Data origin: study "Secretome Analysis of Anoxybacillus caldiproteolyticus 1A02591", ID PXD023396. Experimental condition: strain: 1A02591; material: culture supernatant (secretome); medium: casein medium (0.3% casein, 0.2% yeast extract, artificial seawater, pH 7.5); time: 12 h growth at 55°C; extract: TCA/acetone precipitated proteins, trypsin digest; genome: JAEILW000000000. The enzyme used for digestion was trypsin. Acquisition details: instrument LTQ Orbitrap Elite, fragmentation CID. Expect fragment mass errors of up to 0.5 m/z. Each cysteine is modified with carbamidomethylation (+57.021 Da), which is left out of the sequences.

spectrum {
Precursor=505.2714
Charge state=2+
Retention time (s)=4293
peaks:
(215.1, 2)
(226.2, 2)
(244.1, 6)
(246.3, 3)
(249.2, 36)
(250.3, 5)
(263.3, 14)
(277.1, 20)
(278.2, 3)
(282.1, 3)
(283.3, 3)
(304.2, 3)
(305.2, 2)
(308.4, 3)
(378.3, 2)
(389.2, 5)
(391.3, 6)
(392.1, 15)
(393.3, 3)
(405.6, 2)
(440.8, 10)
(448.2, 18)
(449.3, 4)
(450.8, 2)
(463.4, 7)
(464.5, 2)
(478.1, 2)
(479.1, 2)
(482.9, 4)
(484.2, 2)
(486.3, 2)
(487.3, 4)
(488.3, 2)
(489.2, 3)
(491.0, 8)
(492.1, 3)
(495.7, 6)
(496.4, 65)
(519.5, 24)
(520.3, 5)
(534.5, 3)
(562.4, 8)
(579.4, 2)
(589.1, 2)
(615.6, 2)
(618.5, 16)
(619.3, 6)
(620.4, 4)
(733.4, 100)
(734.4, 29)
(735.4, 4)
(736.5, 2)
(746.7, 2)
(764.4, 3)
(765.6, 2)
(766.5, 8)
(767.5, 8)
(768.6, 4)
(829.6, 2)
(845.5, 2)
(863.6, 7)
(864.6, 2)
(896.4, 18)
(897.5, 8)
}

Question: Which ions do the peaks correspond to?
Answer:
244.1	y2 +PK
391.3	y3 +F
448.2	y4 +G
519.5	y5 +A
618.5	y6 +V
733.4	y7 +D
896.4	y8 +Y
277.1	b2 +IY
392.1	b3 +D
562.4	b5 +VA
766.5	b7 +GF
863.6	b8 +P
226.2	y2-18
845.5	b8-18
249.2	a2
496.4	precursor-18^2
393.3	b3 M+1
449.3	y4 M+1
520.3	y5 M+1
734.4	y7 M+1
864.6	b8 M+1
897.5	y8 M+1

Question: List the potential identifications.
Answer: IYDVAGFPK
Confidence: very high

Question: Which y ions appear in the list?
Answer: y2, y3, y4, y5, y6, y7 and y8.

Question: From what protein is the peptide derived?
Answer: Ferredoxin--NADP reductase (HNR31_002408, A0A7W0BZ34), residues 55 to 63.